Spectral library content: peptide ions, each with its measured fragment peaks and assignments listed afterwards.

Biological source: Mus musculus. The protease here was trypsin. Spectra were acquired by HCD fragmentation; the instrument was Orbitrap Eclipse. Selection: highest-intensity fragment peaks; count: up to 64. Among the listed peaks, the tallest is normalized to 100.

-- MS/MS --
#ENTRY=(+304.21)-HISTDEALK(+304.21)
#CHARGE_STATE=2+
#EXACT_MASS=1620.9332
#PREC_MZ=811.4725
   ProductMz     Relative          ion
     110.071           13   H immonium
     120.080            8
     136.076            6
     172.108            6
     175.119           11
     179.169           11
     181.598           76
     209.095            7
     220.092            7
     223.155           10
     230.170           40
     232.141            7
     232.176           12
     233.180           17
     251.204            7
     276.137            7
     276.167           26
     304.230            9
     305.214           58      tag ion
     316.114            7 DEA internal
     323.224            6
     360.167           10
     373.154            8
     390.304           23
     404.283           11
     414.278           45         a(1)
     418.299           34
     419.160           37
     442.273          100         b(1)
     451.320           57         y(1)
     504.250            7
     505.350            9
     527.363           18         a(2)
     532.341           50
     555.357           36         b(2)
     564.404           21         y(2)
     583.304            8
     631.371            6
     635.441           19         y(3)
     642.388           12         b(3)
     649.387            8
     698.331           33
     764.484           15         y(4)
     783.415           11
     793.401            7
     794.447            8
     858.464           35         b(5)
     879.511            7         y(5)
     987.505           18         b(6)
     992.449            6
    1011.504            7
    1030.537            7         a(7)
    1058.545           22         b(7)
    1067.588           20         y(7)
    1171.623            7         b(8)
    1180.677           11         y(8)
    1257.477            6
    1317.726            8
    1460.806            7
    1461.797           11
    1462.771            7
    1463.797            8
    1465.814            7
    1466.814           19
P(correct): 0.99

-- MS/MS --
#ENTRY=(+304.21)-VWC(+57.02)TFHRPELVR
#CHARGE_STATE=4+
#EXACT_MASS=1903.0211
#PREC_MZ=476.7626
   ProductMz     Relative          ion
     110.071           34   H immonium
     120.081           25   F immonium
     148.787            5
     158.092            6      y(1)-17
     159.091           77   W immonium
     170.060            6
     175.119           34         y(1)
     181.601            5
     183.149            8
     187.086           10
     221.128            7
     227.102            5  PE internal
     230.170            5
     272.173            5
     277.141            9
     285.669            9
     286.171           15
     295.685            5
     305.214           33      tag ion
     314.180           18
     314.682           34
     315.183           36
     357.226           10
     357.727           11
     371.725            7
     376.251            5
     376.288           36         a(1)
     385.237            5     y(6)(2+)
     387.271           11         y(3)
     403.280            7
     404.282          100         b(1)
     418.298            6
     427.733            6
     433.273           12
     436.230           15
     445.253            8  y(7)-17(2+)
     451.319           10
     453.767           28     y(7)(2+)
     462.243            7
     471.249            9
     495.246            5
     511.778            5
     516.312            4         y(4)
     518.787            5  y(8)-17(2+)
     527.301           33     y(8)(2+)
     530.325            6
     551.257           16
     555.293           14
     562.366            5         a(2)
     577.824           51     y(9)(2+)
     590.361           16         b(2)
     603.330           14
     613.366           41         y(5)
     628.356            7
     649.327            8 y(10)-17(2+)
     657.839           38    y(10)(2+)
     659.382            8
     689.404            4
     705.334            5
     717.400           12
     750.878            8    y(11)(2+)
     752.439            9      y(6)-17
     782.443            6
     889.498            6      y(7)-17
P(correct): 0.99

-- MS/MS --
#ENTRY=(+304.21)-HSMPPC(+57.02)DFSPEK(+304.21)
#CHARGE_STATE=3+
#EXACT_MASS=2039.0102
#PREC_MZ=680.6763
   ProductMz     Relative          ion
     110.071           10   H immonium
     120.081           14   F immonium
     136.075            9
     148.771           10
     148.780           15
     148.790           26
     148.799           18
     148.807           12
     148.809           12
     175.119            9
     181.596           30
     221.640            7     b(1)(2+)
     230.170           33
     232.177           10
     233.180           18
     256.151           12  b(2)-18(2+)
     258.090           13 PC(+57.02) internal
     265.156           34     b(2)(2+)
     305.215           40      tag ion
     316.680            8
     321.671           14  b(3)-18(2+)
     327.149           10
     330.677           19     b(3)(2+)
     339.211           33     y(3)(2+)
     355.143            9 PPC(+57.02) internal
     362.236           11
     373.118           28 PC(+57.02)D internal
     379.203           12     b(4)(2+)
     388.288           14
     390.738            7
     414.279           14         a(1)
     418.298           13
     442.273           49         b(1)
     451.320           93         y(1)
     461.304            9
     470.170           88 PPC(+57.02)D internal
     501.311           10         a(2)
     511.295           31      b(2)-18
     519.346           14
     529.305           93         b(2)
     562.352            8      y(2)-18
     565.258           10     b(7)(2+)
     580.362           51         y(2)
     589.244           20
     614.340           12
     617.239            8 PPC(+57.02)DF internal
     630.409            9
     632.351           33         a(3)
     632.431           14
     642.335           42
     660.346          100         b(3)
     676.277            8
     677.415           88         y(3)
     686.260           10
     690.844           19     y(9)(2+)
     704.271           10 PPC(+57.02)DFS internal
     746.475            7
     764.447           35         y(4)
     911.516            8         y(5)
    1198.656           13
    1199.646           36
    1202.662           19
    1203.658           24
    1204.664           26
P(correct): 0.99

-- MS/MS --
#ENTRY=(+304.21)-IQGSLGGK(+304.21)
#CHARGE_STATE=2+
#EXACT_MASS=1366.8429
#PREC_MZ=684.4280
   ProductMz     Relative          ion
     167.055           18
     175.119            6
     181.598           20
     223.063            4
     225.043           16
     230.170           23
     232.177            6
     233.180           12
     239.095           30
     268.978            4
     285.010            7
     299.062           16
     303.020            6
     304.231            4
     305.214           32      tag ion
     342.997            4
     355.070           24
     359.028          100
     373.080           10
     376.723            4
     388.287            4
     390.304           24         a(1)
     404.282            4
     406.262            4
     418.298           52         b(1)
     418.995           13
     429.088           15
     447.099            4
     451.320           18         y(1)
     508.342           14         y(2)
     546.357           18         b(2)
     565.363           28         y(3)
     603.379            8         b(3)
     662.416            6         a(4)
     672.401            4      b(4)-18
     675.915            4 parent-17(2+)
     678.447           12         y(4)
     690.410           20         b(4)
     735.386            4
     765.479            7         y(5)
     770.448            5
     775.498            5         a(5)
     785.482            3      b(5)-18
     803.495           10         b(5)
     822.500           15         y(6)
     849.427            4
     860.514            9         b(6)
     917.537            6         b(7)
     932.547            4      y(7)-18
     933.531           11      y(7)-17
     950.558           18         y(7)
     987.486            6
     988.488            9
    1063.640            7
    1138.688            7
    1189.690            5
    1194.718            3
    1206.713           18
    1207.627            4
    1207.712           28
    1210.639            4
    1210.723           19
    1212.649            4
    1212.731           27
P(correct): 0.99

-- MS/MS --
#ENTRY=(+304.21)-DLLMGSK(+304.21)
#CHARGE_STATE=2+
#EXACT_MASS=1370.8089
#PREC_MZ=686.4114
   ProductMz     Relative          ion
     110.071           12
     120.080           24
     136.076            8
     156.076            6
     167.055            8
     175.119           13
     181.599           38
     225.042            5
     227.102            7
     230.170           43
     232.177            7
     233.180           13
     239.095            7
     253.130            5
     305.214           27      tag ion
     322.241            5
     323.225            6
     357.067            6
     359.028           23
     361.026           13
     388.288           11
     409.231           12
     420.241          100         b(1)
     431.086            5
     433.273            6
     451.320           37         y(1)
     505.331           11         a(2)
     533.325           56         b(2)
     538.351           21         y(2)
     547.315            6
     548.373            6
     586.316            6
     592.363            6
     595.373           52         y(3)
     604.326           13
     618.414           14         a(3)
     645.426            7
     646.409           70         b(3)
     665.362            9
     675.398            9
     677.406            8 parent-18(2+)
     694.384            6
     695.391            6
     703.394           12
     726.413           49         y(4)
     749.455            6         a(4)
     777.449           39         b(4)
     834.470           14         b(5)
     839.497           23         y(5)
     850.462            6
     921.503           14         b(6)
     939.513            5
     950.978            9
     952.582           23         y(6)
     982.484           19
    1067.607           11
    1142.649            8
    1197.677            7
    1208.580           10
    1210.677           27
    1211.677           37
    1214.689           36
    1215.691           41
    1216.695           60
P(correct): 0.99